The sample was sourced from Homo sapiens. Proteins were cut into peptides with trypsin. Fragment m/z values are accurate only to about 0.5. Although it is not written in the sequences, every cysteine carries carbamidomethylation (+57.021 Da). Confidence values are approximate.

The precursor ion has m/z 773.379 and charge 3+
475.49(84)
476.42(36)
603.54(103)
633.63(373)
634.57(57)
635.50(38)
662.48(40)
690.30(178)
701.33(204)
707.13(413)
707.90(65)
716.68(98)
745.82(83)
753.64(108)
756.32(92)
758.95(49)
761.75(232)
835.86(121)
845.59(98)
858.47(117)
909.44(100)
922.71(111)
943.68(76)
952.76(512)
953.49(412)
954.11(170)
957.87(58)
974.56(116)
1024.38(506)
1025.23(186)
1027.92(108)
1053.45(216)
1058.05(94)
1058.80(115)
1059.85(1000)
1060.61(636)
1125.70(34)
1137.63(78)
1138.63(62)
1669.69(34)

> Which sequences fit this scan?
AEAE(me)SM(ox)YQIKYEELQSLAGK - 0.85; or none of these - 0.15

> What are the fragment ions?
- y5, 475.49
- y5 isotope, 476.42
- y6, 603.54
- y11 2+, 633.63
- y12 2+, 690.30
- y18 3+, 707.13
- y7, 716.68
- y14 2+, 835.86
- y8, 845.59
- b14 2+, 858.47
- y15 2+, 909.44
- b15 2+, 922.71
- y16-H2O 2+, 943.68
- y16 2+, 952.76
- y9, 974.56
- y17 2+, 1024.38
- b9, 1053.45
- b18 2+, 1058.05
- y18 2+, 1059.85
- y10, 1137.63
- y10 isotope, 1138.63

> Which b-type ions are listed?
b9, b14, b15 and b18.

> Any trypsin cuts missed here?
Missed after K10; count 1.

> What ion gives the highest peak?
Assignment for m/z 1059.85: y18 2+, i.e. the last 18 residues (AESMYQIKYEELQSLAGK), charge 2+.

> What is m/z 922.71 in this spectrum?
mz=922.71; ion=b15 2+; description=the first 15 residues (AEAESMYQIKYEELQ), charge 2+